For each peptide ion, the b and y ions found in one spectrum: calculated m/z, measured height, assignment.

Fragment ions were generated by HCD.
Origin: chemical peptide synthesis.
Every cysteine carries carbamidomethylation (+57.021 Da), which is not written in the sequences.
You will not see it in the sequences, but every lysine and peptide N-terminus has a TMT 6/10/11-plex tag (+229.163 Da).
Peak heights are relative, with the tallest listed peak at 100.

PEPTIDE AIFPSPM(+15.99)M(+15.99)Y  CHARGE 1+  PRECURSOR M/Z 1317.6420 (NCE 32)
301.207/26.0 b1+
329.117/4.0 y2+
414.291/62.0 b2+
476.152/2.0 y3+
561.360/100.0 b3+
573.205/26.0 y4+
658.413/7.0 b4+
660.237/3.0 y5+
745.445/43.0 b5+
757.290/10.0 y6+
904.358/3.0 y7+
989.533/3.0 b7+

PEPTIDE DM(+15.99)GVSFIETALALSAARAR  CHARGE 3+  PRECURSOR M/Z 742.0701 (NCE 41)
175.119/62.5 y1+
246.156/13.9 y2+
272.669/6.9 y5++
316.185/9.7 y6++
345.197/48.6 b1+
372.727/16.7 y7++
408.246/20.8 y8++
464.788/23.6 y9++
500.307/29.2 y10++
544.331/19.4 y5+
549.254/15.3 b3+
550.830/45.8 y11++
631.363/52.8 y6+
648.322/43.1 b4+
671.894/11.1 y13++
735.354/63.9 b5+
744.448/43.1 y7+
745.428/37.5 y14++
788.944/16.7 y15++
815.485/69.4 y8+
838.478/8.3 y16++
866.989/33.3 y17++
882.423/100.0 b6+
928.569/33.3 y9+
995.507/25.0 b7+
999.606/13.9 y10+
1100.653/18.1 y11+
1124.550/9.7 b8+
1229.696/12.5 y12+

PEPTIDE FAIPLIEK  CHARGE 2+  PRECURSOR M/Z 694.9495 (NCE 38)
377.239/38.0 b1+
414.773/2.0 y5++
448.276/100.0 b2+
561.360/79.0 b3+
618.402/15.0 y3+
658.413/2.0 b4+
731.486/5.0 y4+
771.497/4.0 b5+
828.539/100.0 y5+
941.623/9.0 y6+
1012.660/10.0 y7+

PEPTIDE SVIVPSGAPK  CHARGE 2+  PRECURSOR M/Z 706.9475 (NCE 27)
317.202/8.0 b1+
376.276/1.0 y1+
393.240/2.0 y6++
416.271/20.0 b2+
442.774/1.0 y7++
473.328/31.0 y2+
529.355/39.0 b3+
544.366/3.0 y3+
601.387/4.0 y4+
628.423/100.0 b4+
688.419/4.0 y5+
725.476/1.0 b5+
785.472/97.0 y6+
812.508/2.0 b6+
869.529/2.0 b7+
884.540/16.0 y7+
940.567/11.0 b8+
997.624/8.0 y8+
1096.693/4.0 y9+

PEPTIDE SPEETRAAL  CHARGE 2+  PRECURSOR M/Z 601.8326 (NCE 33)
132.102/5.0 y1+
203.139/11.0 y2+
274.176/2.0 y3+
317.202/100.0 b1+
430.277/3.0 y4+
443.735/5.0 y8++
465.248/51.0 b6++
500.767/12.0 b7++
531.325/93.0 y5+
536.285/27.0 b8++
543.298/31.0 b3+
660.367/18.0 y6+
672.340/92.0 b4+
773.388/10.0 b5+
789.410/2.0 y7+
886.463/63.0 y8+

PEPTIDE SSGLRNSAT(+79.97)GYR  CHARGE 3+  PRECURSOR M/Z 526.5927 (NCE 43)
175.119/100.0 y1+
317.202/18.0 b1+
338.182/8.0 y2+
365.724/22.0 b5++
395.204/20.0 y3+
404.234/9.0 b2+
422.746/8.0 b6++
461.256/52.0 b3+
466.262/13.0 b7++
501.780/7.0 b8++
574.340/24.0 b4+

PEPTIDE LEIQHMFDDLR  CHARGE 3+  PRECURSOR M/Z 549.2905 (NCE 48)
175.119/39.0 y1+
288.203/100.0 y2+
343.254/33.0 b1+
403.230/14.0 y3+
425.753/2.0 b5++
472.297/99.0 b2+
518.257/2.0 y4+
585.381/25.0 b3+
665.325/6.0 y5+
713.440/18.0 b4+
796.366/5.0 y6+
933.425/1.0 y7+

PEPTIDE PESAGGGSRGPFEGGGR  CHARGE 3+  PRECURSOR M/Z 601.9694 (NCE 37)
175.119/36.0 y1+
232.140/5.0 y2+
289.162/8.0 y3+
346.183/100.0 y4+
360.177/15.0 y7++
388.688/10.0 y8++
456.266/37.0 b2+
466.738/8.0 y9++
475.226/27.0 y5+
510.254/5.0 y10++
514.770/50.0 b9++
543.298/38.0 b3+
595.787/18.0 y13++
614.335/18.0 b4+
622.294/21.0 y6+
631.305/16.0 y14++
665.341/28.0 b12++
671.356/19.0 b5+
674.821/61.0 y15++
719.347/36.0 y7+
728.378/18.0 b6+
729.862/83.0 b13++
739.343/11.0 y16++
758.373/28.0 b14++
776.369/84.0 y8+
785.399/20.0 b7+
786.884/21.0 b15++
815.395/75.0 b16++
872.431/11.0 b8+